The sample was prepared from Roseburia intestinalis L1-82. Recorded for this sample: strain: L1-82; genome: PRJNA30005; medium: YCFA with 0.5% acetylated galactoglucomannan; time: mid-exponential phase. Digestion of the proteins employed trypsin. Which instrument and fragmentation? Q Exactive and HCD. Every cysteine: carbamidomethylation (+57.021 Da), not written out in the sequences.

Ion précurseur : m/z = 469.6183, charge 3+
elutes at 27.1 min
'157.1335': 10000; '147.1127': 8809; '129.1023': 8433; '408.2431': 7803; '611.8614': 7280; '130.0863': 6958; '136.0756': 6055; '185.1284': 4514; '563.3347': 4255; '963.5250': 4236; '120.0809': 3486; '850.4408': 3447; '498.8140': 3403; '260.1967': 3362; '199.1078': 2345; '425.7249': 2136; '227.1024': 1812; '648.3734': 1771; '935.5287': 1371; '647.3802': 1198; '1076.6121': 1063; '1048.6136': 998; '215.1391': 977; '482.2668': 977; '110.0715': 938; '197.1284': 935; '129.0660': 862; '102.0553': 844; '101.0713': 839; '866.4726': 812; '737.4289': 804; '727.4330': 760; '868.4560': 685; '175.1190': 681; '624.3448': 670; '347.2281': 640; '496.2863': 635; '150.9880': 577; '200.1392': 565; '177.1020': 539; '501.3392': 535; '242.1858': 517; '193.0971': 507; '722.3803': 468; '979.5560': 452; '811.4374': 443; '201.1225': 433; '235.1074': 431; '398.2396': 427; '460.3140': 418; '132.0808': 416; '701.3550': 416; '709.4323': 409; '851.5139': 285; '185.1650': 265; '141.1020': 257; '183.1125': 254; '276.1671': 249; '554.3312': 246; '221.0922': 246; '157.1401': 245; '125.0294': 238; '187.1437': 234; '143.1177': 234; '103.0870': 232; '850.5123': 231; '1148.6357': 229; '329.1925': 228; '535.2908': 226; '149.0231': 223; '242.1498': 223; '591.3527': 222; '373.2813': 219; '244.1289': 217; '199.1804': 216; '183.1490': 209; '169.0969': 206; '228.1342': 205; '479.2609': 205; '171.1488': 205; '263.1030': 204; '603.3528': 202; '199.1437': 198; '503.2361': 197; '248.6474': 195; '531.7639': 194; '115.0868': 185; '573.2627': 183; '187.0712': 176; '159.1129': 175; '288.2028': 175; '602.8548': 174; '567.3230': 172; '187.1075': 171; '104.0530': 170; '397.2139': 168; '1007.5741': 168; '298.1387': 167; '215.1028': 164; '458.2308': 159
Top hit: LAPELRPEAGLLK (confidence 0.98)
Modifications: none
Formula: C64H111N17O18
Calculated monoisotopic mass: 1405.8293 Da
Mass error: +2.7 ppm
Peaks accounted for:
a2	157.1335
y1	147.1127
y1-H2O	129.1023
y11 3+	408.2431
y11 2+	611.8614
y1-NH3	130.0863
b2	185.1284
y10 2+	563.3347
y9 2+	498.8140
y2	260.1967
int PE-CO	199.1078
int PE	227.1024
y12 2+	647.3802
int AG	129.0660
Imm-E	102.0553
int AG-CO	101.0713
y7	727.4330
int PELR	496.2863
y5	501.3392
y2-H2O	242.1858
int PELRPE	722.3803
int AP-CO	141.1020
y10-H2O 2+	554.3312
y3 2+	187.1437
int AGL	242.1498
y3	373.2813
int AP	169.0969
y11-NH3 2+	603.3528
y11-H2O 2+	602.8548
int APE	298.1387